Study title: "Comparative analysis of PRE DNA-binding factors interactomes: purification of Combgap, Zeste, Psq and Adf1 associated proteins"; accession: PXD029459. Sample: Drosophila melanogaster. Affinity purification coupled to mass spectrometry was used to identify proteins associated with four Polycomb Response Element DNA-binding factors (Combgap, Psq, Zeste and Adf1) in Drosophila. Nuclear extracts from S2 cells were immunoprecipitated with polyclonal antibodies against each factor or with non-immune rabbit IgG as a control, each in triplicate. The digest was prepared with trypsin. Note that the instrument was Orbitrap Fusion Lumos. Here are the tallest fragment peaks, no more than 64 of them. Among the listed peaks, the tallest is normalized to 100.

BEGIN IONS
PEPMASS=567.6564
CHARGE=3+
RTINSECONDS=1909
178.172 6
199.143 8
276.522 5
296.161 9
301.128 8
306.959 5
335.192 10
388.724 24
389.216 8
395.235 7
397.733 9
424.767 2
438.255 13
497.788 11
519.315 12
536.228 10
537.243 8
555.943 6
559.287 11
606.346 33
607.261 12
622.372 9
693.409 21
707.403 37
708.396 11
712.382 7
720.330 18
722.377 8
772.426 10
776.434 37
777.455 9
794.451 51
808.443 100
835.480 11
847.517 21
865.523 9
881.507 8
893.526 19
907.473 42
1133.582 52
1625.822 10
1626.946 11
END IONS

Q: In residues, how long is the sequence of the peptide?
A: 17 residues long.

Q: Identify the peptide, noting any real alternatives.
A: RPPTIGATVTTSALTSK
Reliability: 99%

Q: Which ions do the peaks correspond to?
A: internal PPT 296.161; y3 335.192; b8-H2O²⁺ 388.724; b8-NH3²⁺ 389.216; b8²⁺ 397.733; b9-H2O²⁺ 438.255; b10²⁺ 497.788; y5 519.315; y6 606.346; b6 622.372; b7 693.409; y7 707.403; b8-H2O 776.434; b8 794.451; y8 808.443; a9 865.523; b9 893.526

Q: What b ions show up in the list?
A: b6, b7, b8, b9 and b10.

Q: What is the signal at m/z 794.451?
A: That's b8 at m/z 794.451, in other words the first 8 residues (RPPTIGAT), charge 1+.

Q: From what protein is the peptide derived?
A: CIN85 and CD2AP related, isoform J (cindr, A0A0B4KI34), residues 160 to 176.

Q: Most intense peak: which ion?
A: You are looking at y8 at m/z 808.443, which corresponds to the last 8 residues (TTSALTSK), charge 1+.